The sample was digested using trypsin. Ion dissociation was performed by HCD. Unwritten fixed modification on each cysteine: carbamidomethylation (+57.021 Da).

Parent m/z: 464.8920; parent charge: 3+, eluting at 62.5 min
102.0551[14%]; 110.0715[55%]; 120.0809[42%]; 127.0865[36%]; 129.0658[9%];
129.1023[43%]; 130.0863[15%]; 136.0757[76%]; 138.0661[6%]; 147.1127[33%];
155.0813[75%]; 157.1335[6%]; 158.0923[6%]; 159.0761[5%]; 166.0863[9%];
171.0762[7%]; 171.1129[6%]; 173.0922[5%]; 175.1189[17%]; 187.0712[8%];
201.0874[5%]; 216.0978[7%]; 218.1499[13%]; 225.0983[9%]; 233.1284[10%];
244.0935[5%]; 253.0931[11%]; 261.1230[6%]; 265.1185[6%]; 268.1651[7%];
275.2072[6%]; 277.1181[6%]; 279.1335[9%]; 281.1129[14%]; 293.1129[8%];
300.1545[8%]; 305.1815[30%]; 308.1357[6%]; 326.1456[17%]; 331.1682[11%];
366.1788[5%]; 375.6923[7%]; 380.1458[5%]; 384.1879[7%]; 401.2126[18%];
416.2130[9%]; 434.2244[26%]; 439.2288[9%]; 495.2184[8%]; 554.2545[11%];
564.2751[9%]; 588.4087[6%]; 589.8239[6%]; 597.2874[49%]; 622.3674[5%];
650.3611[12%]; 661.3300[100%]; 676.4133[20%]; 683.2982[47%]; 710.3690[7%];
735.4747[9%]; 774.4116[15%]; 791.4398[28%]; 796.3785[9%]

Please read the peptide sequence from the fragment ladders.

The precursor, m/z 464.8920 with charge state 3+, has neutral mass 1391.654 Da.

y series, read from the C-terminus, beginning at water plus a proton (19.018):
y1 147.1127: +128.0949 = K
y2 218.1499: +71.0372 = A
y3 305.1815: +87.0316 = S
y4 434.2244: +129.0429 = E
y5 597.2874: +163.0630 = Y
y6 710.3690: +113.0816 = L/I
Gap from the last y ion to MH+: 682.29 = residues not identified by this step

The b-ion series, read from the N-terminus, with a start of 1.007 (one proton):
b 326.1456: +325.1383 = residues not identified by this step
b 439.2288: +113.0832 = L/I
b 554.2545: +115.0257 = D
b 683.2982: +129.0437 = E
b 796.3785: +113.0803 = L/I

These singly charged ions give only part of the sequence: [325.1383 Da]LDELYESAK. I and L are not distinguished.

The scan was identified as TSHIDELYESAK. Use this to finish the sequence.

325.1383 Da is TSH, whose residues add up to 325.139.
Peptide mass: 1391.657 Da (calculated).

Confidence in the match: 0.99
Ion assignments: 147.11 y1; 218.15 y2; 305.18 y3; 434.22 y4; 597.29 y5; 710.37 y6; 326.15 b3; 439.23 b4; 554.25 b5; 683.30 b6; 796.38 b7; 129.10 y1-H2O; 130.09 y1-NH3; 416.21 y4-H2O; 171.08 b2-H2O; 308.14 b3-H2O; 366.18 internal HID; 380.15 internal YES; 495.22 internal HIDE; 102.06 immonium E; 110.07 immonium H; 136.08 immonium Y